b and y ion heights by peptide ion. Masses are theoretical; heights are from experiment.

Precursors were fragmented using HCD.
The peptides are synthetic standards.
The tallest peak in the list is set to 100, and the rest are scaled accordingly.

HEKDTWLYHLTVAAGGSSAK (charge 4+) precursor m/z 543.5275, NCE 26
147.1128 7 y1
218.1499 4 y2
253.6321 5 y6^2+
255.6190 1 b4^2+
267.1088 6 b2
289.1506 18 y7^2+
305.1819 4 y3
324.6692 6 y8^2+
392.2140 6 y4
399.1825 6 b6^2+
404.1928 7 b9^3+
441.8875 10 b10^3+
449.2354 19 y5
455.7245 2 b7^2+
475.5701 63 b11^3+
506.2569 100 y6
508.5929 15 b12^3+
510.2307 2 b4
532.2719 28 b13^3+
537.2562 7 b8^2+
549.7988 4 y12^2+
555.9510 9 b14^3+
574.9581 2 b15^3+
577.2940 78 y7
605.7856 40 b9^2+
631.3304 5 y13^2+
648.3311 65 y8
662.3276 18 b10^2+
687.8724 8 y14^2+
712.8515 37 b11^2+
747.3995 23 y9
762.3857 31 b12^2+
780.9121 2 y15^2+
797.9042 53 b13^2+
833.4229 9 b14^2+
848.4472 15 y10
961.5313 2 y11

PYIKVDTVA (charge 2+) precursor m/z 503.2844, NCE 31
189.1234 36 y2
261.1234 100 b2
290.1711 3 y3
301.1891 2 b5^2+
358.7025 18 b6^2+
374.2074 30 b3
409.2263 56 b7^2+
458.7606 38 b8^2+
502.3024 17 b4
601.3708 23 b5
632.3614 27 y6
716.3978 31 b6
745.4454 58 y7
817.4454 93 b7
908.5088 31 y8
916.5139 16 b8

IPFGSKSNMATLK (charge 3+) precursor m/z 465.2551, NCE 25
147.1128 7 y1
211.1441 9 b2
432.2816 5 y4
490.2657 2 y9^2+
518.7764 30 y10^2+
563.3221 2 y5
592.3106 77 y11^2+
640.8370 100 y12^2+
764.3971 5 y7
1036.5455 2 y10

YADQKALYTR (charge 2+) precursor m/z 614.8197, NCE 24
175.1190 11 y1
235.1077 30 b2
276.1666 12 y2
350.1347 28 b3
376.2267 2 y6^2+
439.2299 28 y3
440.2560 35 y7^2+
478.1932 24 b4
497.7694 88 y8^2+
533.2880 56 y9^2+
552.3140 32 y4
623.3511 100 y5
677.3253 15 b6
751.4461 44 y6
790.4094 12 b7
879.5047 22 y7
953.4727 6 b8
994.5316 30 y8
1054.5204 4 b9
1065.5687 3 y9

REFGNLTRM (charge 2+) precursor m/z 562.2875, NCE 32
150.0583 35 y1
286.1510 27 b2
302.6455 7 b5^2+
306.1594 8 y2
359.1876 5 b6^2+
407.2071 9 y3
409.7114 13 b7^2+
433.2194 13 b3
487.7620 95 b8^2+
490.2408 16 b4
520.2912 11 y4
604.2838 100 b5
634.3341 7 y5
691.3556 33 y6
717.3679 72 b6
818.4155 74 b7
838.4240 84 y7
967.4666 78 y8

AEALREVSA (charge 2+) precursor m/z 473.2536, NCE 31
177.0870 29 y2
201.0870 38 b2
272.1241 7 b3
335.6796 2 b6^2+
561.2991 11 y5
670.3519 22 b6
674.3832 23 y6
745.4203 100 y7
769.4203 23 b7
856.4523 10 b8
874.4629 8 y8

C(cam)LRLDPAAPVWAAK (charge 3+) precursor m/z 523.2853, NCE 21
147.1128 2 y1
329.6707 14 b5^2+
336.1974 71 y6^2+
371.7159 18 y7^2+
378.1971 28 b6^2+
413.7156 62 b7^2+
449.2342 64 b8^2+
455.7609 15 y9^2+
475.2664 5 y4
497.7606 2 b9^2+
513.2744 2 y10^2+
574.3348 4 y5
640.3344 3 b11^2+
647.8669 2 y12^2+
658.3341 21 b5
671.3875 100 y6
742.4246 29 y7
755.3868 4 b6
813.4617 4 y8
826.4240 30 b7
897.4611 36 b8
910.5145 7 y9